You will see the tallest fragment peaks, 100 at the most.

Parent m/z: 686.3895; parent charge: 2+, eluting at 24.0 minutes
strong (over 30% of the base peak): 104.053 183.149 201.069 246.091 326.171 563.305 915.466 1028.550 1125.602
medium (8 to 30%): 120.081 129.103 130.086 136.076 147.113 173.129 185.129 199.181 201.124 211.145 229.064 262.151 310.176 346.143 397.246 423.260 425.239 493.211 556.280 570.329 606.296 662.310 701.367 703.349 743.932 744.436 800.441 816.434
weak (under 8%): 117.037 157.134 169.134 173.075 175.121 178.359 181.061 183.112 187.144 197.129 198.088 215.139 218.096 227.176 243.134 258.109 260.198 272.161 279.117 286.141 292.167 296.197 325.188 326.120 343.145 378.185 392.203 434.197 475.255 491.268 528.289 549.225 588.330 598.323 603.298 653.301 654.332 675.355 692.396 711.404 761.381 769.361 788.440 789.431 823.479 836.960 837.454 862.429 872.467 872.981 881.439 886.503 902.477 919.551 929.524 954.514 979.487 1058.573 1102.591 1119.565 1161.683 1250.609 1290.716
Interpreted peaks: 570.329 -> y5-H2O, 147.113 -> y1, 425.239 -> b4-H2O, 201.124 -> b2, 129.103 -> y1-H2O, 173.129 -> a2, 130.086 -> y1-NH3, 1058.573 -> y9, 296.197 -> b3-H2O, 929.524 -> y8, 475.255 -> y4, 183.112 -> b2-H2O, 588.330 -> y5
Candidate: LSIEEVLLNVDK (90%)
Chemical formula: C61H106N14O21; Cleavages seen: 6 of 11; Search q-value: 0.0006; Protein match: protein-N(pi)-phosphohistidine--D-fructose phosphotransferase (VC_1823, Q9KR24); Species: Vibrio cholerae; Neutral mass: 1370.764 Da
Likely interfering peptide: MNPIDVMFLYK, charge 2, m/z 685.85; its peaks: 246.091 -> b2, 310.176 -> y2, 343.145 -> b3, 423.260 -> y3, 701.367 -> y5, 800.441 -> y6, 915.466 -> y7, 1028.550 -> y8, 1125.602 -> y9

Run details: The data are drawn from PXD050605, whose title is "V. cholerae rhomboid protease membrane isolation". The sample derives from Vibrio cholerae O1 biovar El Tor str. N16961. Recorded for this sample: strain: N16961; material: membrane fraction; fraction: gel band 10. The sample was digested using trypsin. The spectra were recorded on Orbitrap Fusion Lumos.